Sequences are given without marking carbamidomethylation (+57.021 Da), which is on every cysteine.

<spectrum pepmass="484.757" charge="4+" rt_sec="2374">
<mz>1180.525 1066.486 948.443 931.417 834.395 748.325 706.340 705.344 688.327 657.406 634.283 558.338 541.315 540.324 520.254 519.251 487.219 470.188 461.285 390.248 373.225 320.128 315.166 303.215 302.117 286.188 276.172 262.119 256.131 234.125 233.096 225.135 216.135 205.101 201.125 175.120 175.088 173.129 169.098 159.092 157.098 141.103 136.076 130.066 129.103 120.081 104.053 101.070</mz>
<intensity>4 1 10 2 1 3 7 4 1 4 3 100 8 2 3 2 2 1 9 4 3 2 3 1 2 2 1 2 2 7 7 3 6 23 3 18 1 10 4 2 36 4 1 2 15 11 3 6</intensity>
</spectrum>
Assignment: TMSLNFKDENVVPASKR 99%
PTMs: none | Molecular formula: C83H138N24O27S | Explained intensity: 70% | Bonds covered: 10 of 16 | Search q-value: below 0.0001 | Residues whose order the peaks leave open: T1-M2, L4-E9
Annotation: 175.120 is y1 | 303.215 is y2 | 390.248 is y3 | 461.285 is y4 | 558.338 is y5 | 657.406 is y6 | 233.096 is b2 | 320.128 is b3 | 1066.486 is b9 | 1180.525 is b10 | 286.188 is y2-NH3 | 373.225 is y3-NH3 | 540.324 is y5-H2O | 541.315 is y5-NH3 | 302.117 is b3-H2O | 205.101 is a2 | 141.103 is int PA-CO | 169.098 is int PA | 173.129 is int SL-CO | 201.125 is int SL | 216.135 is int SK | 234.125 is int NF-CO | 256.131 is int PAS | 262.119 is int NF | 276.172 is int FK | 315.166 is int SLN | 487.219 is int KDEN | 104.053 is immonium M | 120.081 is immonium F

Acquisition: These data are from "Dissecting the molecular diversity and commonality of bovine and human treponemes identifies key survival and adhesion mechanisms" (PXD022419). Sample details: material: cell pellet. The proteins had been digested by trypsin. Which instrument? Q Exactive.